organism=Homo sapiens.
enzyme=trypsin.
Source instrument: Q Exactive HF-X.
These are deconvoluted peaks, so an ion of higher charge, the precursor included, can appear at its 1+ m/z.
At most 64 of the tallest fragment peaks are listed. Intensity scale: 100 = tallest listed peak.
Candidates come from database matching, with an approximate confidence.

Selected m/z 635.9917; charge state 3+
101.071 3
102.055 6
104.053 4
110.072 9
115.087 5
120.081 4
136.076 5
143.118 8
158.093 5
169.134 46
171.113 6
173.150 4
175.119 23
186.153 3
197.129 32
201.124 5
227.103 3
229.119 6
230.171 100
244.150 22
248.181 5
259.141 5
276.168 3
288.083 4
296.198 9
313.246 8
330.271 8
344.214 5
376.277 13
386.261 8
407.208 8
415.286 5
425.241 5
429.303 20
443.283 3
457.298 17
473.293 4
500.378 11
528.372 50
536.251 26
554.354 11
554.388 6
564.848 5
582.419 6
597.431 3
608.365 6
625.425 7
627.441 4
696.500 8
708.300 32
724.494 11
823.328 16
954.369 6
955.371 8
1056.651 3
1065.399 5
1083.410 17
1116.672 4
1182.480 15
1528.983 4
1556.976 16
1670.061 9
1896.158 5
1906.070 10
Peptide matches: {"VAK(+229.16)PVVEMDGDEMTR": "confident"}
Chemical formula: C77[13C]4H137N20[15N]O27S2; Error: -0.3 ppm; Share of listed intensity explained: 54%; Bonds covered: 12 of 14; Source protein: Isocitrate dehydrogenase [NADP], mitochondrial (IDH2, P48735); Measured neutral mass: 1904.953 Da
Labelled peaks: 230.17: intact tag, 528.37: b3, 708.30: y6, 536.25: y4, 175.12: y1, 1083.41: y9, 823.33: y7, 1182.48: y10, 500.38: a3, 724.49: b5, 296.20: internal-PVV, 696.50: a5, 407.21: y3, 143.12: a2, 625.43: b4, 554.39: internal-K(+229.16)PV, 171.11: b2, 102.06: imm(E), 954.37: y8, 259.14: y2-NH3, 1065.40: y9-H2O, 158.09: y1-NH3, 425.24: internal-PVVE, 288.08: internal-DGD, 104.05: imm(M), 276.17: y2, 597.43: a4